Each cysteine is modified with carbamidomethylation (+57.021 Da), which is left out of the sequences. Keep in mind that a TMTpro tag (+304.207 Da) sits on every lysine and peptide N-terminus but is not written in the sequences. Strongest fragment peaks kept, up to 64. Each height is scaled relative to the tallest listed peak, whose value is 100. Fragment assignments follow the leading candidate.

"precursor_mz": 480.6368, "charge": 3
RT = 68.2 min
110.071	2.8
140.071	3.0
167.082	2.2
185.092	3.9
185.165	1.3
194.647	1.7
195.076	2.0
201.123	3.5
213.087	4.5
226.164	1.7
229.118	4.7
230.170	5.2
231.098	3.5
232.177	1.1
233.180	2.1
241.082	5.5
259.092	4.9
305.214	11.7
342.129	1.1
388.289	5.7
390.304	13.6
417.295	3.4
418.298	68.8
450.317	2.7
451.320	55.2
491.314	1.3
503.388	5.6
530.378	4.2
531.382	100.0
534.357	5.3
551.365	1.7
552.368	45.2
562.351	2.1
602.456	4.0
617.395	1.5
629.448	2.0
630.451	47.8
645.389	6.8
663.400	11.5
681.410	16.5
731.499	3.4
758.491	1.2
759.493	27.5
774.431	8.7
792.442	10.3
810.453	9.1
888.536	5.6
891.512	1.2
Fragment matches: 451.320 is y1; 226.164 is y1++; 552.368 is y2; 681.410 is y3; 810.453 is y4; 418.298 is b1; 531.382 is b2; 630.451 is b3; 759.493 is b4; 888.536 is b5; 534.357 is y2-H2O; 663.400 is y3-H2O; 792.442 is y4-H2O; 891.512 is y5-H2O; 390.304 is a1; 503.388 is a2; 602.456 is a3; 731.499 is a4; 201.123 is int. VE-CO; 213.087 is int. ET-H2O; 229.118 is int. VE; 231.098 is int. ET; 241.082 is int. EE-H2O; 259.092 is int. EE; 305.214 is intact tag
ID: IIVEETK (near certain)
Elemental formula: C53[13C]14H116N10[15N]4O19 | Calculated monoisotopic mass: 1438.8892 Da | Mass error: -0.5 ppm | Matched intensity: 87% | Bonds covered: 6 of 6 | Source protein: Rho guanine nucleotide exchange factor 7 (Arhgef7, O55043) | Residues: 572-578 | Neutral mass: 1438.889 Da | Order not shown by the fragments: none

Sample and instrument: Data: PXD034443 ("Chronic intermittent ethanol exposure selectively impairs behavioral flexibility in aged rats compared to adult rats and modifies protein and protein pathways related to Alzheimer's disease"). The specimen is from Rattus norvegicus. The sample: material: hippocampus; time: young adult (8 weeks old at start); tmt mix: ethanol gavage and water gavage rats; fraction: 3. Proteolytic enzyme: trypsin. Measured on Q Exactive HF.